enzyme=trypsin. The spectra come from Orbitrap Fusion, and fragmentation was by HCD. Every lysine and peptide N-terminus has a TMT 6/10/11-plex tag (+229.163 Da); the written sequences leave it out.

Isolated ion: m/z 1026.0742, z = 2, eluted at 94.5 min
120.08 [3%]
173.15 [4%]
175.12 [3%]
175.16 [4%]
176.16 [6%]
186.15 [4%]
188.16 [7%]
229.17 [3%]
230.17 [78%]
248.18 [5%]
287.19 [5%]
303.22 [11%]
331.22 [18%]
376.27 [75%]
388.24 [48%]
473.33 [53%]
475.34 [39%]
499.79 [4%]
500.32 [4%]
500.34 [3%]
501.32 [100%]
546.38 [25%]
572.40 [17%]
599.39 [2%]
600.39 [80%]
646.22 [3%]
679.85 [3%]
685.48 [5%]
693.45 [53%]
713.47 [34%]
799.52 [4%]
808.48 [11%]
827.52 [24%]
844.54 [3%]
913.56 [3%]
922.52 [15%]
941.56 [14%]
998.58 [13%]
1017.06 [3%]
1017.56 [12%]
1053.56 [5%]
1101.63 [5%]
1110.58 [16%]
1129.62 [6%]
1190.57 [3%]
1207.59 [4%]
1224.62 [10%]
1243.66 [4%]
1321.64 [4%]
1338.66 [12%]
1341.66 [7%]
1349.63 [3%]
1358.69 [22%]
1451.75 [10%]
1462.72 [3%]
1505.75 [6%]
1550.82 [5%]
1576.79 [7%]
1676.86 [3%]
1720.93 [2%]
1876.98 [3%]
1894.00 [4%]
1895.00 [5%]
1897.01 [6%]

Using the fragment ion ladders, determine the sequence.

The precursor ion at m/z 1026.0742 carries charge 2+, so its neutral mass is 2050.134 Da.

Reading from the C-terminal end, the y series starts at water plus a proton (19.018):
y1 376.27: +357.25 = K(+229.16)
y2 475.34: +99.07 = V
y3 546.38: +71.04 = A
y4 693.45: +147.07 = F
y5 808.48: +115.03 = D
y6 922.52: +114.04 = N
y7 1053.56: +131.04 = M
y8 1110.58: +57.02 = G
y9 1224.62: +114.04 = N
y10 1338.66: +114.04 = N
y11 1451.75: +113.09 = L/I
y12 1550.82: +99.07 = V
y14 1720.93: +170.11 = a gap (could be A + V, or G + L/I, in either order)
Remainder from the last y ion to MH+: 330.21 = T with the terminal +229.16

Here is the b series, read from the N-terminus and starting from a proton (1.007):
b1 331.22: +330.21 = T with the terminal +229.16
b2 388.24: +57.02 = G
b3 501.32: +113.08 = L/I
b4 600.39: +99.07 = V
b5 713.47: +113.08 = L/I
b6 827.52: +114.05 = N
b7 941.56: +114.04 = N
b8 998.58: +57.02 = G
b9 1129.62: +131.04 = M
b10 1243.66: +114.04 = N
b11 1358.69: +115.03 = D
b12 1505.75: +147.06 = F
b13 1576.79: +71.04 = A
Delta mass, final b ion to full peptide (MH+ minus water): 456.34 = a gap (could be K(+229.16) + V, in either order)

Peptide match TGIVLNNGMNDFAVK; calc. mass 2050.129 Da. The masses do not tell L from I, so that choice is not read from the ladders.

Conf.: confident, 99%
What each peak is: 501.32 [b3], 600.39 [b4], 230.17 [intact tag], 376.27 [y1], 473.33 [a3], 693.45 [y4], 388.24 [b2], 475.34 [y2], 713.47 [b5], 546.38 [y3], 827.52 [b6], 1358.69 [b11], 331.22 [b1], 572.40 [a4], 1110.58 [y8], 922.52 [y6], 941.56 [b7], 998.58 [b8], 1017.56 [precursor-NH3^2+], 1338.66 [y10], 808.48 [y5], 303.22 [a1], 1451.75 [y11], 1224.62 [y9], 1341.66 [b11-NH3], 1576.79 [b13], 1129.62 [b9], 1505.75 [b12], 685.48 [a5], 1550.82 [y12], 1101.63 [a9], 1053.56 [y7], 1321.64 [y10-NH3], 1243.66 [b10], 799.52 [a6], 1207.59 [y9-NH3], 913.56 [a7], 1017.06 [precursor-H2O^2+], 120.08 [imm F], 1720.93 [y14]